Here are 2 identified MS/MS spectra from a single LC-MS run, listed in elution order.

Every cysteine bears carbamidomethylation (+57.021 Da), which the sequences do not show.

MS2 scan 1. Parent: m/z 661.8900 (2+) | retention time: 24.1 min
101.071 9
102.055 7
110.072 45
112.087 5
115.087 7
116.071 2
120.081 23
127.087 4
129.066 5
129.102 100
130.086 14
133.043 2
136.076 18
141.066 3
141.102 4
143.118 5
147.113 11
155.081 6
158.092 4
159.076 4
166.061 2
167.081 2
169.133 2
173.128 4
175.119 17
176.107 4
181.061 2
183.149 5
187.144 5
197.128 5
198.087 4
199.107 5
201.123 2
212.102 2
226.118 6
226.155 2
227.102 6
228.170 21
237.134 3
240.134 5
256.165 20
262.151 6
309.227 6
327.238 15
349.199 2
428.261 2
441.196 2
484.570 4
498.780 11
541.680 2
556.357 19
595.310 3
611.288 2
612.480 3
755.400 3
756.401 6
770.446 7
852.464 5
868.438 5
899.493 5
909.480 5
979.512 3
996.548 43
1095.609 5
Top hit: VKVPEVDVRGPK
ID confidence: 0.90
Fragment assignments: y1-18 (129.102); y9 (996.548); b2 (228.170); y5 (556.357); b3 (327.238); y1-17 (130.086); y9^2 (498.780); y1 (147.113); Imm-E (102.055); y7 (770.446); b3-18 (309.227); y10 (1095.609); Imm-R-17 (112.087); y8 (899.493); y9-17 (979.512); internal PEVD (441.196); y2-18 (226.155)

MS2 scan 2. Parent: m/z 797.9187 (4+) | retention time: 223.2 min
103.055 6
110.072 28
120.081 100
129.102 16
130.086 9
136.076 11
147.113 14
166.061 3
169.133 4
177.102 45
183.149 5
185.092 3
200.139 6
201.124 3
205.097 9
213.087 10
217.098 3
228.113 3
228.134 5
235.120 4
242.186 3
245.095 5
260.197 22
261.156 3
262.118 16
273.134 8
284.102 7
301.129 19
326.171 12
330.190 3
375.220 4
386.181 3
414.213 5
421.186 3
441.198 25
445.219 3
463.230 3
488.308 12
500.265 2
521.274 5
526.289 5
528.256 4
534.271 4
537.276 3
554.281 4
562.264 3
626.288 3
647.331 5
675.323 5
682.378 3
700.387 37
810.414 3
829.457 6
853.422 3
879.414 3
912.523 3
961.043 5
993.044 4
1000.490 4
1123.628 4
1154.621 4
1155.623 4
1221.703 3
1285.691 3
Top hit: GFFNIYHPLDPVAYRLEPM[Oxidation]IVPDLDLK
ID confidence: 0.90
Fragment assignments: Imm-F (120.081); a2 (177.102); y6 (700.387); Imm-H (110.072); internal PDLD (441.198); y2 (260.197); internal YH (301.129); y1-18 (129.102); internal FN (262.118); y1 (147.113); y4 (488.308); internal PLD (326.171); Imm-Y (136.076); internal DP (213.087); y1-17 (130.086); b2 (205.097); internal YH-28 (273.134); internal NI-28 (200.139); internal IYH (414.213); y17-64^2 (961.043); internal PM[Oxidation] (245.095); internal NI (228.134); internal PDLDL (554.281); y17^2 (993.044); y3 (375.220); y20^2 (1155.623); y20-64^2 (1123.628); internal HP (235.120); internal NIYH (528.256); internal HPLD (463.230); b7 (879.414); y2-18 (242.186); b5-17 (562.264); y6-18 (682.378); internal DP-28 (185.092)

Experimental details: organism=Homo sapiens. Sample details: material: primary fibroblasts; treatment: untreated control; extract: cytoplasmic fraction; method: LC-MS/MS data-dependent, Q Exactive, label-free. Protease used: trypsin. Frag. method: HCD.